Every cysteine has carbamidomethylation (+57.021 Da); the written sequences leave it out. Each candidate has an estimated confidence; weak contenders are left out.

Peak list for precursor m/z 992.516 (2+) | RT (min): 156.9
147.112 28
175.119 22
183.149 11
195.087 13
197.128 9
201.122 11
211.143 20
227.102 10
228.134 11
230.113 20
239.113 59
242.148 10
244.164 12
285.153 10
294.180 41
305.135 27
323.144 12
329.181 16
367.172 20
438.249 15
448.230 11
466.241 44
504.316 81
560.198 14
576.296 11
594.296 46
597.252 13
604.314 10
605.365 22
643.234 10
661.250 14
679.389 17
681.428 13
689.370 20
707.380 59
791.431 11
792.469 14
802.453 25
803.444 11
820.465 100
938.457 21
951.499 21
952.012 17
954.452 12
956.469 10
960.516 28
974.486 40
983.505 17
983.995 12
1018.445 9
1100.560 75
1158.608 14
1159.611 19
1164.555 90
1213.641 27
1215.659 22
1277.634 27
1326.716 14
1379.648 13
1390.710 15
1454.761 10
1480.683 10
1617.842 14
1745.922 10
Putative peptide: HTQVQILPEM[Oxidation]GETPLFK - 0.99
Modifications: oxidation on M10; Calculated monoisotopic mass: 1983.0135 Da; Explained intensity: 76%; Cleavages seen: 12 of 16; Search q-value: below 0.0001; Species: Danio rerio; Neutral mass: 1983.017 Da; Residues whose order the peaks leave open: H1-T2, P8-E9, G11-E12, P14-L15
Ions assigned: [(820.47, "b7"), (1164.56, "y10"), (504.32, "y4"), (1100.56, "y10-CH4SO"), (239.11, "b2"), (707.38, "b6"), (594.30, "b5"), (466.24, "b4"), (294.18, "y2"), (960.52, "precursor-CH4SO^2+"), (147.11, "y1"), (1213.64, "y11-CH4SO"), (1277.63, "y11"), (802.45, "b7-H2O"), (605.37, "y5"), (938.46, "y8"), (211.14, "int LP"), (230.11, "int TQ"), (689.37, "b6-H2O"), (367.17, "b3"), (983.51, "precursor-H2O^2+"), (679.39, "a6"), (329.18, "int TQV"), (1390.71, "y12"), (661.25, "int PEM[Oxidation]GET"), (1326.72, "y12-CH4SO"), (792.47, "a7"), (560.20, "int PEM[Oxidation]GE"), (1617.84, "y14"), (1379.65, "b12"), (984.00, "precursor-NH3^2+"), (183.15, "int LP-CO"), (576.30, "b5-H2O"), (228.13, "int QV"), (448.23, "b4-H2O"), (803.44, "b7-NH3"), (791.43, "y7"), (1480.68, "b13"), (242.15, "int QI"), (1745.92, "y15"), (227.10, "int PE")]

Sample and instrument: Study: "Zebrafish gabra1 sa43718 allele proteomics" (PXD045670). Biological source: Danio rerio. The sample: material: whole brain homogenate. Proteins were cut into peptides with trypsin. Mass spectrometer used: Q Exactive.